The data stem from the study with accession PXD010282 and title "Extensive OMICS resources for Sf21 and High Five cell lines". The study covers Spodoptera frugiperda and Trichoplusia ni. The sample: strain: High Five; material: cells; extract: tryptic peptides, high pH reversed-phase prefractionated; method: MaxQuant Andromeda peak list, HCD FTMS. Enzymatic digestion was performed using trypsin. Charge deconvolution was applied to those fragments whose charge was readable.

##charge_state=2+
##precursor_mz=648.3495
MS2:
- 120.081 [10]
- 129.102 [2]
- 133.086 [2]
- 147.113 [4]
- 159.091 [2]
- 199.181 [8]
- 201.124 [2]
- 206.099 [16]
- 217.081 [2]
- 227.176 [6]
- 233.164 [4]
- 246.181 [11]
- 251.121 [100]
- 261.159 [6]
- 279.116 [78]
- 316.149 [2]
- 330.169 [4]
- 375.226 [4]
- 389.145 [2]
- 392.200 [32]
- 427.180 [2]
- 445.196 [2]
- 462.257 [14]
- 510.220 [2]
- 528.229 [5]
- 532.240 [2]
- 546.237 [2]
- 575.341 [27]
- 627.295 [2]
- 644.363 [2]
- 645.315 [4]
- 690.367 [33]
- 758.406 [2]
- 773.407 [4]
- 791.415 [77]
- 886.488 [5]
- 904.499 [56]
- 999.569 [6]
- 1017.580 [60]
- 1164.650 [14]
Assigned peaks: [(147.113, "y(1)"), (246.181, "y(2)"), (375.226, "y(3)"), (462.257, "y(4)"), (575.341, "y(5)"), (690.367, "y(6)"), (791.415, "y(7)"), (904.499, "y(8)"), (1017.580, "y(9)"), (1164.650, "y(10)"), (279.116, "b(2)"), (392.200, "b(3)"), (129.102, "y(1)-18"), (773.407, "y(7)-18"), (886.488, "y(8)-18"), (999.569, "y(9)-18"), (251.121, "a(2)"), (199.181, "LL-28 internal"), (201.124, "LS internal"), (217.081, "TN[Deamidated] internal"), (227.176, "LL internal"), (233.164, "FL-28 internal"), (261.159, "FL internal"), (316.149, "N[Deamidated]LS internal"), (445.196, "N[Deamidated]LSE internal"), (120.081, "imm(F)")]
Putative peptide: MFLLTN[Deamidated]LSEVK [99%]
Modified residues: deamidation on N6
Cleavages seen: 10 of 10
Protein: Prefoldin subunit 1 (LOC113495979, A0A7E5VR98)
Location: 67-77
Measured neutral mass: 1294.684 Da
Order not shown by the fragments: none